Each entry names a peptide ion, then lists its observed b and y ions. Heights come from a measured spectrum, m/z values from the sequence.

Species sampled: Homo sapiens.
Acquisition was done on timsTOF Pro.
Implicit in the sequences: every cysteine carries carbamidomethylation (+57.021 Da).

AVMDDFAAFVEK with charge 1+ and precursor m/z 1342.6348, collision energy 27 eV
<pre>
{968.418, 100} b9
{926.462, 93} y8
{1067.487, 93} b10
{750.313, 88} b7
{593.329, 82} y5
</pre>

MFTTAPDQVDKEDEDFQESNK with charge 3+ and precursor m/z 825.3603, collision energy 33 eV
<pre>
{1047.958, 100} y18 2+
{1098.482, 77} y19 2+
{961.916, 64} y16 2+
{867.384, 47} y7
{380.164, 45} b3
{279.116, 42} b2
{1172.017, 42} y20 2+
{997.435, 40} y17 2+
{552.249, 36} b5
{996.427, 34} y8
{477.230, 32} y4
{1107.463, 23} b19 2+
{752.357, 9} y6
</pre>

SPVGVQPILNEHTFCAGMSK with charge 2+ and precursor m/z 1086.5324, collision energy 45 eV
<pre>
{440.250, 100} b5
{1005.573, 91} b10
{493.244, 65} y5
{422.207, 61} y4
{665.362, 54} b7
{568.309, 53} b6
{1394.619, 46} y12
</pre>

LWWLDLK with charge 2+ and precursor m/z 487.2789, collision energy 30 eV
<pre>
{486.250, 100} b3
{714.361, 98} b5
{260.197, 70} y2
{375.224, 64} y3
{300.171, 62} b2
{860.466, 44} y6
{674.387, 43} y5
{488.308, 13} y4
</pre>

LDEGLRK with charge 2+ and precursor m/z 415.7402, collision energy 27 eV
<pre>
{717.389, 100} y6
{473.319, 67} y4
{602.362, 67} y5
{416.298, 49} y3
{358.161, 23} b3
</pre>

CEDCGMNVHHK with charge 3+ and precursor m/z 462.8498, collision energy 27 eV
<pre>
{421.231, 100} y3
{613.756, 83} y10 2+
{284.172, 76} y2
{491.721, 68} y8 2+
{290.081, 43} b2
{622.160, 43} b5
{634.342, 41} y5
{822.404, 36} y7
{520.299, 34} y4
{565.138, 32} b4
{753.200, 31} b6
{765.382, 28} y6
{405.107, 28} b3
</pre>